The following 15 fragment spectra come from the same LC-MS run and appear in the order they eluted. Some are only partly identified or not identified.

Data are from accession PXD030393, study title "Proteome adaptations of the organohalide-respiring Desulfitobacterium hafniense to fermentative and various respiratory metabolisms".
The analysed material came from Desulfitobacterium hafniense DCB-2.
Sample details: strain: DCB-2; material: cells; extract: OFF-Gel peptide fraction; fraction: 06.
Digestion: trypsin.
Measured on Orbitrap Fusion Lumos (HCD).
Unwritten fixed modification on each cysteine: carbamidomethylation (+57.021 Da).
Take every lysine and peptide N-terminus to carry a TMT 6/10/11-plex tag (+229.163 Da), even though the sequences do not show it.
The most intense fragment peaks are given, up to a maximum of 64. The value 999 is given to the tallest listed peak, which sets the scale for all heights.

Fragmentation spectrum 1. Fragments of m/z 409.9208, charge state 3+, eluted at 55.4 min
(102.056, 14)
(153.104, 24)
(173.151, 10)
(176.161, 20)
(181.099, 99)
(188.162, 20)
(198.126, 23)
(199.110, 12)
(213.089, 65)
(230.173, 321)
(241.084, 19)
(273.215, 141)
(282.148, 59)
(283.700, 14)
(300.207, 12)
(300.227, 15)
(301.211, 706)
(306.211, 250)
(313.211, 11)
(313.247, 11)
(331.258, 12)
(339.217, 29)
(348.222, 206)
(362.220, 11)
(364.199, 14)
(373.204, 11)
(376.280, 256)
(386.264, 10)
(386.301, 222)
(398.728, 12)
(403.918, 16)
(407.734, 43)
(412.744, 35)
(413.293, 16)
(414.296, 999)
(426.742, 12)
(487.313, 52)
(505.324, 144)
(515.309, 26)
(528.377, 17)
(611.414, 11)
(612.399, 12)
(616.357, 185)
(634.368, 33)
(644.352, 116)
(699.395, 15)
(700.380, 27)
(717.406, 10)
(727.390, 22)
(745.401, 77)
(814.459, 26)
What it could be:
1) LPAPDEK - tentative, 60%
2) LAPPDEK - speculative, 30%
The order of two neighbouring residues is in doubt.
Precursor neutral mass: 1226.741 Da
Ions assigned for the leading candidate: Imm-E (102.056), y1+ (376.280), prec-H2O+++ (403.918), y2-H2O+ (487.313), y2+ (505.324), y4-H2O+ (699.395), y4-NH3+ (700.380), y4+ (717.406)

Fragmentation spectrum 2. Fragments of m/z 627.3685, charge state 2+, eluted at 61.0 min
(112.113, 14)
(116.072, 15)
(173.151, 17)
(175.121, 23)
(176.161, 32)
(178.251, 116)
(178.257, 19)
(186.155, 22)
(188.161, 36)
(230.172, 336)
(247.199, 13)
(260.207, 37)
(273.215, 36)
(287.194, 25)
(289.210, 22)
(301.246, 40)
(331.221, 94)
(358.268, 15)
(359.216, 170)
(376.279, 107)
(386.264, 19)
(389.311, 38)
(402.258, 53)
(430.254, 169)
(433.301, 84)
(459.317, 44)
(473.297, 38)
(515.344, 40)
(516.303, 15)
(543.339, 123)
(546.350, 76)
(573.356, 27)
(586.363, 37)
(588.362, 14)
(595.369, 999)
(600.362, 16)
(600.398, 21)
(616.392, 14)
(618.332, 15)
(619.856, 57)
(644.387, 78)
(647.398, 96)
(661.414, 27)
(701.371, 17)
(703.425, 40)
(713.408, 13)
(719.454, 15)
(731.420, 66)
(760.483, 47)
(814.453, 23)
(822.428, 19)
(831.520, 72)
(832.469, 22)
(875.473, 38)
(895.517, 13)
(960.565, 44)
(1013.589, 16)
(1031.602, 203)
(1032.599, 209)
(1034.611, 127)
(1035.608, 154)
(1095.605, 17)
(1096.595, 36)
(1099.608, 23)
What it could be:
1) EALTSM[+15.9949]K - firm, 98%
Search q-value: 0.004; Protein: Formate--tetrahydrofolate ligase 1 (fhs1, Q251P8); Precursor neutral mass: 1252.722 Da
Ions assigned: tag ion (230.172), a1+ (331.221), y1-H2O+ (358.268), b1+ (359.216), y1+ (376.279), a2+ (402.258), b2+ (430.254), y2-CH4SO+ (459.317), a3+ (515.344), b3+ (543.339), y3-CH4SO+ (546.350), prec-CH4SO++ (595.369), a4+ (616.392), b4+ (644.387), y4-CH4SO+ (647.398), a5+ (703.425), b5-H2O+ (713.408), b5+ (731.420), y5-CH4SO+ (760.483), b6-CH4SO+ (814.453), y6-CH4SO+ (831.520), y6+ (895.517)

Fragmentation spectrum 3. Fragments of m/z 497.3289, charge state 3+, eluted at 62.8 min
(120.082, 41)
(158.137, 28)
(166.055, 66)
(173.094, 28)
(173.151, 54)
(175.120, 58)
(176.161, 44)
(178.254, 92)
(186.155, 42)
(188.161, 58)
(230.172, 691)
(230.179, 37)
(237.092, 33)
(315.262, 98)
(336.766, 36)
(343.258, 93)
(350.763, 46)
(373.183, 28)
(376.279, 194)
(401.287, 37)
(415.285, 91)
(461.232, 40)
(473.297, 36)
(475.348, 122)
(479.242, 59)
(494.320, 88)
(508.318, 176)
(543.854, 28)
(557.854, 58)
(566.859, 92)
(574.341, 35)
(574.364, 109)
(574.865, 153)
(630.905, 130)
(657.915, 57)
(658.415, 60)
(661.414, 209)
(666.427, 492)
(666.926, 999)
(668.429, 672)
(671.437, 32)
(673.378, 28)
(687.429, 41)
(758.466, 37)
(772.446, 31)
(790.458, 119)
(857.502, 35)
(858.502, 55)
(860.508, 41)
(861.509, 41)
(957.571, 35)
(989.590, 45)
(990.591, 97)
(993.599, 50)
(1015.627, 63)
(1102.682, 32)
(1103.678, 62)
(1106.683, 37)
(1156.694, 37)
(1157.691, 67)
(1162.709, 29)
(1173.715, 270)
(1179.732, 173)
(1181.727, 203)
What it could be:
1) IKEGEVK - firm, 99%
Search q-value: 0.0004; Protein: Translation initiation factor IF-2 (infB, Q24UI6); Precursor neutral mass: 1488.965 Da
Ions assigned: tag ion (230.172), a1+ (315.262), b1+ (343.258), b2++ (350.763), y1+ (376.279), b3++ (415.285), y2+ (475.348), b5++ (508.318), b6++ (557.854), y6++ (574.364), y6++ isotope (574.865), y4+ (661.414), y5-H2O+ (772.446), y5+ (790.458), b5+ (1015.627)

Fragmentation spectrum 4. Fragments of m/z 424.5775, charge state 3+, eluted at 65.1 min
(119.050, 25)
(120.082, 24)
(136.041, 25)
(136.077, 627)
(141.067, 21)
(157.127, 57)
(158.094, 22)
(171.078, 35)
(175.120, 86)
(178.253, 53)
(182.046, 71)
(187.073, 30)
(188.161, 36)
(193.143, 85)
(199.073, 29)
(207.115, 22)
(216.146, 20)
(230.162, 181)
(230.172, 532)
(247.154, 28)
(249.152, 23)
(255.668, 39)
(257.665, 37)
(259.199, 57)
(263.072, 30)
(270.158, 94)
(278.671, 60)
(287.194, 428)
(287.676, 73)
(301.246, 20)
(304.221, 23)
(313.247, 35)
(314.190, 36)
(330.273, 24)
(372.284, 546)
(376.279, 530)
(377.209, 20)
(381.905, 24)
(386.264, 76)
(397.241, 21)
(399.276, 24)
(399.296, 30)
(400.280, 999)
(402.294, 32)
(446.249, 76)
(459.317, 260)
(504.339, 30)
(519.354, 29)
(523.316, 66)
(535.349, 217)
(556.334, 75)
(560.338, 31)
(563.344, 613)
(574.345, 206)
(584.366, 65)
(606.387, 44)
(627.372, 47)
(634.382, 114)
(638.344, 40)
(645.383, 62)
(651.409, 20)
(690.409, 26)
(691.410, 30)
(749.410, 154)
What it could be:
1) GIYADM[+15.9949]K - firm, 99%
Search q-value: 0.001; Protein: Periplasmic binding protein (Dhaf_0343, B8G1N7); Precursor neutral mass: 1270.711 Da
Ions assigned: Imm-Y (136.077), internal-AD (187.073), tag ion (230.172), a1+ (259.199), internal-DM[+15.9949] (263.072), b1+ (287.194), a2+ (372.284), y1+ (376.279), b2+ (400.280), y2-CH4SO+ (459.317), y2+ (523.316), a3+ (535.349), b3+ (563.344), y3-CH4SO+ (574.345), a4+ (606.387), b4+ (634.382), y3+ (638.344), y4-CH4SO+ (645.383), b5+ (749.410)

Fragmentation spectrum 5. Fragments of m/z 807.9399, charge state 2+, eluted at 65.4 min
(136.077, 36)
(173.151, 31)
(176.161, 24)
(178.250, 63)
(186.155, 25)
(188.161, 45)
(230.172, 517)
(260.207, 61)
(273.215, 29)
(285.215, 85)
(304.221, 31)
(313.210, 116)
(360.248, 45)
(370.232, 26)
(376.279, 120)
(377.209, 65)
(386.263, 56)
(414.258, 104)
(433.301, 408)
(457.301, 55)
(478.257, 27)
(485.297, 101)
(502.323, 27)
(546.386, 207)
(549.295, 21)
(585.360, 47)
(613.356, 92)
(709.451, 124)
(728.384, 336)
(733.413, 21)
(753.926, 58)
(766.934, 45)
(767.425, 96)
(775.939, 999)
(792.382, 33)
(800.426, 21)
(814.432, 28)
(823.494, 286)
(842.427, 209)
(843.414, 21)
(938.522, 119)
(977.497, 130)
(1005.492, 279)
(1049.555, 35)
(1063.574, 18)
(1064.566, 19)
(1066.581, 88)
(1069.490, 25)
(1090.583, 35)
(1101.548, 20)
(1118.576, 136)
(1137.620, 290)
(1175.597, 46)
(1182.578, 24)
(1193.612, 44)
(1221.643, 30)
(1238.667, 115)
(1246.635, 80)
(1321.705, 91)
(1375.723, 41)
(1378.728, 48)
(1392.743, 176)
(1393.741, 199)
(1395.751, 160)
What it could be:
1) M[+15.9949]TAQDNYIGK - firm, 99%
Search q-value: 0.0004; Protein: Phage-like element pbsx protein XkdK (Dhaf_4803, B8FZ46); Precursor neutral mass: 1613.865 Da
Ions assigned: Imm-Y (136.077), tag ion (230.172), y1+ (376.279), b1+ (377.209), b2-CH4SO+ (414.258), y2+ (433.301), b2+ (478.257), b3-CH4SO+ (485.297), y3+ (546.386), b3+ (549.295), b4-CH4SO+ (613.356), y4+ (709.451), b5-CH4SO+ (728.384), prec-CH4SO++ (775.939), b5+ (792.382), y5+ (823.494), b6-CH4SO+ (842.427), y6+ (938.522), b7-CH4SO+ (1005.492), y7-NH3+ (1049.555), y7+ (1066.581), b7+ (1069.490), b8-CH4SO+ (1118.576), y8+ (1137.620), b9-CH4SO+ (1175.597), b8+ (1182.578), y9-NH3+ (1221.643), y9+ (1238.667)

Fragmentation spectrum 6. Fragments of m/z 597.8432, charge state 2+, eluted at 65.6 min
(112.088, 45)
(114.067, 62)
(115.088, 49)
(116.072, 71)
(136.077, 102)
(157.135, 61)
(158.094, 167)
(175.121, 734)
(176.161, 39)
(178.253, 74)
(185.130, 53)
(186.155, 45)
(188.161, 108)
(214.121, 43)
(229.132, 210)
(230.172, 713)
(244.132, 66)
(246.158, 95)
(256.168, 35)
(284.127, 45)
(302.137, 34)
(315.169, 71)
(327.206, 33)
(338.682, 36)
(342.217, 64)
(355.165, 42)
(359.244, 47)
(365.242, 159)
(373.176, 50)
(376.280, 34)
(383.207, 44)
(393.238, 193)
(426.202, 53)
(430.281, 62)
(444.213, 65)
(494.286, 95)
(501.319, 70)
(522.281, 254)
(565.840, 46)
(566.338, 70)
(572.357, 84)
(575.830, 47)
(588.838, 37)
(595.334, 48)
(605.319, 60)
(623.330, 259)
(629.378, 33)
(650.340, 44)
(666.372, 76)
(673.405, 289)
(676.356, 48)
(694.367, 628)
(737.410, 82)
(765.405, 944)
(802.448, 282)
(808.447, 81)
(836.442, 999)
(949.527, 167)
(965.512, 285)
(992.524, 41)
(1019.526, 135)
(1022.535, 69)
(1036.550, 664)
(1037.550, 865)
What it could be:
1) YETAAAIAR - firm, 99%
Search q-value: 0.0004; Precursor neutral mass: 1193.672 Da
Ions assigned: Imm-R-NH3 (112.088), Imm-Y (136.077), internal-AI-CO (157.135), y1-NH3+ (158.094), y1+ (175.121), internal-AI (185.130), internal-AAA (214.121), y2-NH3+ (229.132), tag ion (230.172), internal-TAA (244.132), y2+ (246.158), internal-AAI (256.168), internal-ETA-H2O (284.127), internal-ETA (302.137), internal-TAAA (315.169), internal-AAAI (327.206), y3-NH3+ (342.217), y3+ (359.244), a1+ (365.242), internal-ETAA (373.176), b1+ (393.238), y4+ (430.281), a2+ (494.286), y5+ (501.319), b2+ (522.281), y6+ (572.357), prec-H2O++ (588.838), a3+ (595.334), b3-H2O+ (605.319), b3+ (623.330), a4+ (666.372), y7+ (673.405), b4-H2O+ (676.356), b4+ (694.367), a5+ (737.410), b5+ (765.405), y8+ (802.448), a6+ (808.447), b6+ (836.442), b7+ (949.527)

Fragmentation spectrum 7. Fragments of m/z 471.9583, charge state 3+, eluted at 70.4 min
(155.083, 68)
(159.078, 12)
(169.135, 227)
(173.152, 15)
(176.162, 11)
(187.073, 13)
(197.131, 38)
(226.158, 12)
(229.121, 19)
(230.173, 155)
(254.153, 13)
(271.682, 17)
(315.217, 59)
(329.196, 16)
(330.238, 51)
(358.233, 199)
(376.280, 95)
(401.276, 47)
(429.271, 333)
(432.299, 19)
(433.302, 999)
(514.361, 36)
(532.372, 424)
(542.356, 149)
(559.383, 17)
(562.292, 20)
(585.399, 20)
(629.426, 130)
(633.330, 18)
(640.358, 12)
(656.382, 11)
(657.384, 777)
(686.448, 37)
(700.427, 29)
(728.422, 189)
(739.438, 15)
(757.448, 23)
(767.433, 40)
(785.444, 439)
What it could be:
1) QALDAGPVGK - firm, 99%
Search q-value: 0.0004; Protein: Major membrane immunogen, membrane-anchored lipoprotein (Dhaf_1503, B8FP30); Precursor neutral mass: 1412.853 Da
Ions assigned: internal-GP (155.083), internal-DA-CO (159.078), internal-PV-CO (169.135), internal-DA (187.073), internal-PV (197.131), internal-LD (229.121), tag ion (230.173), internal-GPV (254.153), y4++ (315.217), a1+ (330.238), b1+ (358.233), y1+ (376.280), a2+ (401.276), b2+ (429.271), y2+ (433.302), a3+ (514.361), y3+ (532.372), b3+ (542.356), y4+ (629.426), b4-NH3+ (640.358), b4+ (657.384), y5+ (686.448), a5+ (700.427), b5+ (728.422), a6+ (757.448), b6-H2O+ (767.433), b6+ (785.444)

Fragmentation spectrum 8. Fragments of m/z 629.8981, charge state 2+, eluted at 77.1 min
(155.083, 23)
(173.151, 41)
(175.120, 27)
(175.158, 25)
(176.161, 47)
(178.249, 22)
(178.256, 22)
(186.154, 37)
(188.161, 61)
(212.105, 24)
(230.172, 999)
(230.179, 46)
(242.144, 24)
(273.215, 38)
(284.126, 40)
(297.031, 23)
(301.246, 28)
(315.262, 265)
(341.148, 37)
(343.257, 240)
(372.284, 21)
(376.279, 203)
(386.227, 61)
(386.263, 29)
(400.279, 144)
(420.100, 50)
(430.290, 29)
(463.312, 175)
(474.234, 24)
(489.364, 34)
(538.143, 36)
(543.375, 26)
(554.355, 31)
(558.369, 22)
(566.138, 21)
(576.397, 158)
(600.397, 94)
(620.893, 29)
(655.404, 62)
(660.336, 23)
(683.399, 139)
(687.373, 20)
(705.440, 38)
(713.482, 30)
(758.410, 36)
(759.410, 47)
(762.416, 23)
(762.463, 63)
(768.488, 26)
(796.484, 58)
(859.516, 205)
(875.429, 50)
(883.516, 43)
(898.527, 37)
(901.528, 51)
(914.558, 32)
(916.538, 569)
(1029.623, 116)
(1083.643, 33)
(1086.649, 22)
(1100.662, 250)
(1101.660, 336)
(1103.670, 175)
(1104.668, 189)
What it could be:
1) IGPGELSK - firm, 99%
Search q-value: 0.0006; Protein: Selenide, water dikinase (selD, B8FWU2); Precursor neutral mass: 1257.782 Da
Ions assigned: internal-GP (155.083), internal-GPG (212.105), tag ion (230.172), internal-PGE (284.126), a1+ (315.262), internal-GPGE (341.148), b1+ (343.257), a2+ (372.284), y1+ (376.279), b2+ (400.279), y2+ (463.312), b4+ (554.355), y3+ (576.397), prec-H2O++ (620.893), a5+ (655.404), b5+ (683.399), y4+ (705.440), y5+ (762.463), a6+ (768.488), b6+ (796.484), y6+ (859.516), b7+ (883.516), y7-H2O+ (898.527), y7+ (916.538)

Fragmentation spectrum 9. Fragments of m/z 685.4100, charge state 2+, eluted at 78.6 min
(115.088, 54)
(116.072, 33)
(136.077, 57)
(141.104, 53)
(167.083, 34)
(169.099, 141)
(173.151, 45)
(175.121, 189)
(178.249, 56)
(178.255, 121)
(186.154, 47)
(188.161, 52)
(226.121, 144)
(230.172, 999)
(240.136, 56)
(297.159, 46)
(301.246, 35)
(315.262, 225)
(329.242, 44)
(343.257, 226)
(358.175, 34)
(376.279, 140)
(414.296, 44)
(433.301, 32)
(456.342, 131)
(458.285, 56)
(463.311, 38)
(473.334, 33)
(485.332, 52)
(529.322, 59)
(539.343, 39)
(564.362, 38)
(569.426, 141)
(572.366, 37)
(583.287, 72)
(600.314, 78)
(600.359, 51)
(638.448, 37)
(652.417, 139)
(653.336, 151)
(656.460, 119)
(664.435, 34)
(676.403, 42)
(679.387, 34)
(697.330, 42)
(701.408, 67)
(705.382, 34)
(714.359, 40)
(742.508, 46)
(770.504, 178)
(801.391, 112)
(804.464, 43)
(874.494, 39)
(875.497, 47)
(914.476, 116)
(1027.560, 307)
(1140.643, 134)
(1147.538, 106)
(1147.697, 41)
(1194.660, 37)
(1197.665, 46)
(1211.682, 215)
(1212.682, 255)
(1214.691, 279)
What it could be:
1) ILLSNPQAER - firm, 99%
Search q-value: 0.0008; Protein: Diguanylate cyclase and metal dependent phosphohydrolase (Dhaf_4565, B8FWR8); Precursor neutral mass: 1368.805 Da
Ions assigned: y1+ (175.121), tag ion (230.172), internal-PQA (297.159), a1+ (315.262), b1+ (343.257), y3-NH3+ (358.175), b2+ (456.342), b3+ (569.426), y5-NH3+ (583.287), y5+ (600.314), b4-H2O+ (638.448), b4+ (656.460), prec-H2O++ (676.403), y6-NH3+ (697.330), y6+ (714.359), a5+ (742.508), b5+ (770.504), y7+ (801.391), y8+ (914.476), y9+ (1027.560)

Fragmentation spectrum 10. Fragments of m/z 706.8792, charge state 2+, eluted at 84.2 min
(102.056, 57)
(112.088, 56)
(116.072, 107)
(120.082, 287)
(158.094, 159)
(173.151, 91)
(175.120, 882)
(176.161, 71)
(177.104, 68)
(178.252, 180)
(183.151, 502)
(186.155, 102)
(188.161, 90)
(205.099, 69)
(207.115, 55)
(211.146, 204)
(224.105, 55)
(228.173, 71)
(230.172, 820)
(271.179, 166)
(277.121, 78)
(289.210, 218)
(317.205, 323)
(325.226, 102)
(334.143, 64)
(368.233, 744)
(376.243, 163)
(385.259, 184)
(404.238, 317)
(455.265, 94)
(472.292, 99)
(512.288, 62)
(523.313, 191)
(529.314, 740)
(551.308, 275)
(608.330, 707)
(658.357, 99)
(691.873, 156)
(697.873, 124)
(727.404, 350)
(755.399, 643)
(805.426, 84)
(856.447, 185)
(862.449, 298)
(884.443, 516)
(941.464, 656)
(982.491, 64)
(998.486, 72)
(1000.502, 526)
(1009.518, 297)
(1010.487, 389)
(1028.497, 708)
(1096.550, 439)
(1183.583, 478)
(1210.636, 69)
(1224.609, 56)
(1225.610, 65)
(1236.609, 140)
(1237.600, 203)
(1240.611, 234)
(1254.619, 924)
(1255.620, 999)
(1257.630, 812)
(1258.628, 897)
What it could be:
1) SSFGFEGSPIR - firm, 99%
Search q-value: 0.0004; Protein: GTPase Der (der, B8G2P9); Precursor neutral mass: 1411.744 Da
Ions assigned: Imm-E (102.056), Imm-R-NH3 (112.088), Imm-F (120.082), y1-NH3+ (158.094), y1+ (175.120), internal-FG-CO (177.104), internal-PI-CO (183.151), internal-FG (205.099), internal-PI (211.146), tag ion (230.172), y2-NH3+ (271.179), internal-FE (277.121), a1+ (289.210), b1+ (317.205), internal-GFE (334.143), y3-NH3+ (368.233), a2+ (376.243), y3+ (385.259), b2+ (404.238), y4-NH3+ (455.265), y4+ (472.292), y5-NH3+ (512.288), a3+ (523.313), y5+ (529.314), b3+ (551.308), b4+ (608.330), y6+ (658.357), prec-H2O++ (697.873), a5+ (727.404), b5+ (755.399), y7+ (805.426), a6+ (856.447), y8+ (862.449), b6+ (884.443), b7+ (941.464), a8+ (1000.502), y9+ (1009.518), b8-H2O+ (1010.487), b8+ (1028.497), y10+ (1096.550)

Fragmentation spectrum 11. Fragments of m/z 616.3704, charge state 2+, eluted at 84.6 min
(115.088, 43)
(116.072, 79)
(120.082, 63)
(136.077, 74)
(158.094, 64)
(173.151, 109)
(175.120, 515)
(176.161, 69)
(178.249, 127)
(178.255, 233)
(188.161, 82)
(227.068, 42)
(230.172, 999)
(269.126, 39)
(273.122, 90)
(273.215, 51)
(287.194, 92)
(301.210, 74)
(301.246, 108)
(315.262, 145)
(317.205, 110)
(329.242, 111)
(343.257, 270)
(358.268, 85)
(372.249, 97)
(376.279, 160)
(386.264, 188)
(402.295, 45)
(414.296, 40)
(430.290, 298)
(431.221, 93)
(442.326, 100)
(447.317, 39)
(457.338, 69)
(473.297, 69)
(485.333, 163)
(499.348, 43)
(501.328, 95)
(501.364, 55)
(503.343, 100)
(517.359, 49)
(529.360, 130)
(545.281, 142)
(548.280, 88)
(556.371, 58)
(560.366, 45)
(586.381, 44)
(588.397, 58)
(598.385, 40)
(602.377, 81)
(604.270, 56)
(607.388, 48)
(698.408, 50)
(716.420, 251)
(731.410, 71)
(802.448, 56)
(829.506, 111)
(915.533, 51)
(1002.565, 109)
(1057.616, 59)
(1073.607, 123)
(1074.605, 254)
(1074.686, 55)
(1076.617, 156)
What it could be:
1) SLATNLLDR - firm, 99%
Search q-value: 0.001; Protein: Uncharacterized protein (Dhaf_3035, B8FZZ7); Precursor neutral mass: 1230.726 Da
Ions assigned: y1-NH3+ (158.094), y1+ (175.120), tag ion (230.172), y2-NH3+ (273.122), b1+ (317.205), a2+ (402.295), b2+ (430.290), b3+ (501.328), b4+ (602.377), b5-H2O+ (698.408), b5+ (716.420), y6+ (731.410), y7+ (802.448), b6+ (829.506), y8+ (915.533), b8+ (1057.616)

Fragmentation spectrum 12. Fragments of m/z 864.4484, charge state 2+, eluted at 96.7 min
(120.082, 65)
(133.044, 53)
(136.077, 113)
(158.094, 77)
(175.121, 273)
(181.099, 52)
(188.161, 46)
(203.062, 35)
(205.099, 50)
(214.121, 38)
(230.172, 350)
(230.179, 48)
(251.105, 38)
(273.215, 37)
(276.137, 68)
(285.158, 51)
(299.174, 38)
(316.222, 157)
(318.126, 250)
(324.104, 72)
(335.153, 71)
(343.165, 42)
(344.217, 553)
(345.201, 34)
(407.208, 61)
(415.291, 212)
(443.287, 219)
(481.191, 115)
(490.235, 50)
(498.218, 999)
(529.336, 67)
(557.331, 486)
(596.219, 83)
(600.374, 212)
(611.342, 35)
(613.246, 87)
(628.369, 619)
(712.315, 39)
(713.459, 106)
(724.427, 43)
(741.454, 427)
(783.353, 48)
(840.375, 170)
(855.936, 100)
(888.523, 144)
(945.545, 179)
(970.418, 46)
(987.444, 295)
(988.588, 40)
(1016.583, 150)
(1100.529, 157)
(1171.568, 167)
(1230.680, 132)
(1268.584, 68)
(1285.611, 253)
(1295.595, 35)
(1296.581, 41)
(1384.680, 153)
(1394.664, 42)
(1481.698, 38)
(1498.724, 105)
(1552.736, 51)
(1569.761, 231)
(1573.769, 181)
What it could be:
1) NVNAIFGAVDYCR - firm, 99%
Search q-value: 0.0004; Protein: Citryl-CoA lyase (Dhaf_3086, B8G048); Precursor neutral mass: 1726.882 Da
Ions assigned: Imm-F (120.082), Imm-C(cam) (133.044), Imm-Y (136.077), y1-NH3+ (158.094), y1+ (175.121), internal-FG (205.099), internal-VN (214.121), tag ion (230.172), internal-FGA (276.137), internal-VNA (285.158), internal-NAI (299.174), a1+ (316.222), y2-NH3+ (318.126), internal-YC (324.104), y2+ (335.153), internal-GAVD (343.165), b1+ (344.217), a2+ (415.291), b2+ (443.287), y3-NH3+ (481.191), y3+ (498.218), a3+ (529.336), b3+ (557.331), y4-NH3+ (596.219), a4+ (600.374), b4-NH3+ (611.342), y4+ (613.246), b4+ (628.369), y5+ (712.315), a5+ (713.459), b5-NH3+ (724.427), b5+ (741.454), y6+ (783.353), y7+ (840.375), prec-NH3++ (855.936), b6+ (888.523), b7+ (945.545), y8-NH3+ (970.418), y8+ (987.444), a8+ (988.588), b8+ (1016.583), y9+ (1100.529), y10+ (1171.568), b10+ (1230.680), y11-NH3+ (1268.584), y11+ (1285.611), y12+ (1384.680)

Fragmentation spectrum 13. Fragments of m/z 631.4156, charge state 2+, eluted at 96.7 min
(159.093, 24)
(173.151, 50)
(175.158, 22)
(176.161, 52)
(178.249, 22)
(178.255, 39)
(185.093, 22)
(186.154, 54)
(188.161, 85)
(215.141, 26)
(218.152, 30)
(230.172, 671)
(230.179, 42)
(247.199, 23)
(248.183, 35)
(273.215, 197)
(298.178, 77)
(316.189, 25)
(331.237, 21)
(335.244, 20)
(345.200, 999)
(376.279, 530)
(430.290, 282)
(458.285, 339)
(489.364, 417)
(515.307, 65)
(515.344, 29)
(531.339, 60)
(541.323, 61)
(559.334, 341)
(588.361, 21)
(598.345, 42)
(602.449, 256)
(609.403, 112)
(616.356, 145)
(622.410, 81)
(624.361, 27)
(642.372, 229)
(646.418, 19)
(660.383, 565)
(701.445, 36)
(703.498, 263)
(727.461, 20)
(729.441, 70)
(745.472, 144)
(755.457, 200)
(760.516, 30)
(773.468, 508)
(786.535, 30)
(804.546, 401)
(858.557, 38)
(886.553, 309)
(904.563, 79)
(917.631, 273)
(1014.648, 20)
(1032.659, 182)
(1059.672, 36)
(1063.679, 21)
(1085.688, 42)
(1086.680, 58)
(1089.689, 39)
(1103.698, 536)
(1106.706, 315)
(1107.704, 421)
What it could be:
1) DITTLLK - firm, 99%
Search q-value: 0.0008; Protein: Adenine phosphoribosyltransferase (apt, B8FQU0); Precursor neutral mass: 1260.817 Da
Ions assigned: internal-IT (215.141), tag ion (230.172), internal-ITT-H2O (298.178), internal-ITT (316.189), b1+ (345.200), y1+ (376.279), a2+ (430.290), b2+ (458.285), y2+ (489.364), a3+ (531.339), b3-H2O+ (541.323), b3+ (559.334), y3+ (602.449), prec-H2O++ (622.410), b4-H2O+ (642.372), b4+ (660.383), y4+ (703.498), a5+ (745.472), b5-H2O+ (755.457), b5+ (773.468), y5-H2O+ (786.535), y5+ (804.546), a6+ (858.557), b6+ (886.553), y6+ (917.631)

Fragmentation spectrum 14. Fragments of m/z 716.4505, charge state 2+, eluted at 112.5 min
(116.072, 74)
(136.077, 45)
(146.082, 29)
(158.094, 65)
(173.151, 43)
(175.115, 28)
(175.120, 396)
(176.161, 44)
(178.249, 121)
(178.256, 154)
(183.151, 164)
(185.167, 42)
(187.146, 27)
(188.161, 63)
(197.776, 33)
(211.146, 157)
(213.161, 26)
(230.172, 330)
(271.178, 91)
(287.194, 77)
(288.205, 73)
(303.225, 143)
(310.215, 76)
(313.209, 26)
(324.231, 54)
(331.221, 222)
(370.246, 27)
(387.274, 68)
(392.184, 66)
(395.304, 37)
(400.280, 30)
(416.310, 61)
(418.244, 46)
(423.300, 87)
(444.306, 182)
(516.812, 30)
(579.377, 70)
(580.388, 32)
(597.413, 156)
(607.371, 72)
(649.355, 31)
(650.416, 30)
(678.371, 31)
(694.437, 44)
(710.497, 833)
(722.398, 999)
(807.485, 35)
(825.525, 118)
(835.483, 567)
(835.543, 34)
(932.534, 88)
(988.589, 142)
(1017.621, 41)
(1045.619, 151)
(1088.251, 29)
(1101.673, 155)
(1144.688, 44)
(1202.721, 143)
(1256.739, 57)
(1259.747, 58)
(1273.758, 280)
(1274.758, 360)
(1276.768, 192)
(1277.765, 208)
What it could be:
1) TLYDLPIVLR - firm, 99%
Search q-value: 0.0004; Protein: YbbR family protein (Dhaf_0833, B8FX10); Precursor neutral mass: 1430.886 Da
Ions assigned: Imm-Y (136.077), y1-NH3+ (158.094), y1+ (175.120), internal-LP-CO (183.151), internal-IV-CO (185.167), internal-LP (211.146), internal-IV (213.161), tag ion (230.172), y2-NH3+ (271.178), y2+ (288.205), a1+ (303.225), internal-PIV (310.215), internal-LPI (324.231), b1+ (331.221), y3-NH3+ (370.246), y3+ (387.274), internal-LYD (392.184), a2+ (416.310), internal-LPIV (423.300), b2+ (444.306), a3+ (579.377), y5-NH3+ (580.388), y5+ (597.413), b3+ (607.371), y6+ (710.497), b4+ (722.398), a5+ (807.485), y7+ (825.525), b5+ (835.483), b6+ (932.534), y8+ (988.589), a7+ (1017.621), b7+ (1045.619), y9+ (1101.673), b8+ (1144.688)

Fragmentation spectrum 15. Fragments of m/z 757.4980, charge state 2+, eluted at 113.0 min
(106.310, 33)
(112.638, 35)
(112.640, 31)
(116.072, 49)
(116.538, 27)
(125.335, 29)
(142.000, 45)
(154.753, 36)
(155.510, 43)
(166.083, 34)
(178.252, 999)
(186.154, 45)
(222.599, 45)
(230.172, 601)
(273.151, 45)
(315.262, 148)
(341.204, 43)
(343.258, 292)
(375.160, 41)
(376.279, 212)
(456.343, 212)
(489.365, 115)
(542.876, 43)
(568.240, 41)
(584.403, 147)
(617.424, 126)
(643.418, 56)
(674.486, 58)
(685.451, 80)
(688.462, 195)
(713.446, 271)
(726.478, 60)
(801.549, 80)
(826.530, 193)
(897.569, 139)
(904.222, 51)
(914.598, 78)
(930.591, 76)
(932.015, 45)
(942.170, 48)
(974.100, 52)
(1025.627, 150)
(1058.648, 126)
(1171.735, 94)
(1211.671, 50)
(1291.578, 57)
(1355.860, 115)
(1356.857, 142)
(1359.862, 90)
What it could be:
1) LIQELAQLK - firm, 99%
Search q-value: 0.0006; Protein: histidine kinase (Dhaf_2790, B8FX95); Precursor neutral mass: 1512.981 Da
Ions assigned: tag ion (230.172), a1+ (315.262), b1+ (343.258), y1+ (376.279), b2+ (456.343), y2+ (489.365), b3+ (584.403), y3+ (617.424), a4+ (685.451), y4+ (688.462), b4+ (713.446), y5+ (801.549), b5+ (826.530), b6+ (897.569), y6+ (930.591), b7+ (1025.627), y7+ (1058.648), y8+ (1171.735)